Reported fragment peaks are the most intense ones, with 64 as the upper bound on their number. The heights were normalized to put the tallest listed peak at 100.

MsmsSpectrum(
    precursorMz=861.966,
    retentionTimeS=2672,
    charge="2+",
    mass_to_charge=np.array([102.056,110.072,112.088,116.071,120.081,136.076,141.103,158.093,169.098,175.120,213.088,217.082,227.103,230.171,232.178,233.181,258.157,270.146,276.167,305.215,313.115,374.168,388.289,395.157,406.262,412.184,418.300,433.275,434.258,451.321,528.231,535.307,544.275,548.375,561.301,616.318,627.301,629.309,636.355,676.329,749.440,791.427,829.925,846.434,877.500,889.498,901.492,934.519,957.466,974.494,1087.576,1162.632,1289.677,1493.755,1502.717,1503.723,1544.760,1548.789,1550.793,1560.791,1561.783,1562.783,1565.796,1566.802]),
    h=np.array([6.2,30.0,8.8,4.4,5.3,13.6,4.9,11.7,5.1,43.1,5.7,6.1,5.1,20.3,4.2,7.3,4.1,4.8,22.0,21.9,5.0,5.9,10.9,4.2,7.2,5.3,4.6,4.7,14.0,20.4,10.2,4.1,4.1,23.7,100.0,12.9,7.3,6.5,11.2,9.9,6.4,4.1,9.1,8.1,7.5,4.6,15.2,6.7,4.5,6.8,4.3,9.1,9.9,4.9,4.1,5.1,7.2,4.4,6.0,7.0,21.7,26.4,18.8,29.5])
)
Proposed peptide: (tmtpro)-ETTIQGLDGLSER
Probability correct: 99%
Not ruled out: -
Modifications: a TMTpro tag on the N-terminus
Chemical formula: C66[13C]7H124N18[15N]2O27
Calculated mass: 1721.9120 Da
Share of listed intensity explained: 42%
Cleavages seen: 9 of 12
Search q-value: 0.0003
Neutral mass: 1721.917 Da
Order not shown by the fragments: G9-E12
Explained peaks:
imm. E	102.056
imm. R-17	112.088
y1-17	158.093
y1	175.120
whole tag	305.215
y3-17	374.168
a1	406.262
b1	434.258
b2	535.307
y5-17	544.275
y5	561.301
b3	636.355
y6	676.329
b4	749.440
y8	846.434
b5	877.500
b6	934.519
y9-17	957.466
y9	974.494
y10	1087.576
b8	1162.632
y12	1289.677

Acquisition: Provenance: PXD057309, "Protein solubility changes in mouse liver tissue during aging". organism=Mus musculus. Sample conditions: run type: fraction series; material: liver; fraction: 22. Proteins were digested with trypsin. How were the spectra acquired? On Orbitrap Exploris 480, using HCD.